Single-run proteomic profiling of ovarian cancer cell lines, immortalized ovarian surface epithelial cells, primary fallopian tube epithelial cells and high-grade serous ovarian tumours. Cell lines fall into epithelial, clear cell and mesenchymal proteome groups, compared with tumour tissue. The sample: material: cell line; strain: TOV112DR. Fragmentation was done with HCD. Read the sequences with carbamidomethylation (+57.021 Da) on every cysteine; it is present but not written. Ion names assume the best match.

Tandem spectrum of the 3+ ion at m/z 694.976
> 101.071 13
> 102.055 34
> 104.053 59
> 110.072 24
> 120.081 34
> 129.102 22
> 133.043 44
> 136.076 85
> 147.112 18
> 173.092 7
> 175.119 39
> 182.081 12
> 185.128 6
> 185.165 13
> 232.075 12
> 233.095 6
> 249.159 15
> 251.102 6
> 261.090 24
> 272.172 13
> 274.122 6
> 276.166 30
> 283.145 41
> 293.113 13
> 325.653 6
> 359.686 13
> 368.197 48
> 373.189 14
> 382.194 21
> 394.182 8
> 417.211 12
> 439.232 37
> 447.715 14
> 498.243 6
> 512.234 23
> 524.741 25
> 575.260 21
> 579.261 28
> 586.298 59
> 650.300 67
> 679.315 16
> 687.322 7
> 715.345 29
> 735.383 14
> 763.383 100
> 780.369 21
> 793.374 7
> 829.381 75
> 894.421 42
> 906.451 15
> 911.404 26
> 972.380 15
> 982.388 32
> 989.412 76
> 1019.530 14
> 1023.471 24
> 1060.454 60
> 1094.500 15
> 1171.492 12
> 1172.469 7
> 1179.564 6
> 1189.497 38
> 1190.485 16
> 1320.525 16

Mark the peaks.
101.071 [imm Q], 102.055 [imm E], 104.053 [imm M], 110.072 [imm H], 120.081 [imm F], 133.043 [imm C(cam)], 136.076 [imm Y], 175.119 [y1], 185.128 [AL internal], 232.075 [AC internal], 233.095 [ME-CO internal], 261.090 [ME internal], 276.166 [y2], 325.653 [b6++], 373.189 [b7-H2O++], 382.194 [b7++], 439.232 [y3], 447.715 [b8++], 512.234 [b9++], 579.261 [b5], 586.298 [y4], 650.300 [b6], 715.345 [y5], 763.383 [b7], 829.381 [y6], 894.421 [b8], 972.380 [y7-NH3], 989.412 [y7], 1023.471 [b9], 1060.454 [y8], 1094.500 [b10], 1171.492 [y9-H2O], 1172.469 [y9-NH3], 1189.497 [y9], 1320.525 [y10]

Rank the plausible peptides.
[+43.0058]-GQHGRALMEACNEFYTR
Probability correct: 0.90
Could also be: -

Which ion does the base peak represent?
The ion at m/z 763.383 is b7, corresponding to the first 7 residues (GQHGRAL), charge 1+.

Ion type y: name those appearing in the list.
y1, y2, y3, y4, y5, y6, y7, y8, y9 and y10.

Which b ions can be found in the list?
b5, b6, b7, b8, b9 and b10.

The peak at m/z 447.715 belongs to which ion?
m/z 447.715, ion b8++, the first 8 residues (GQHGRALM), charge 2+.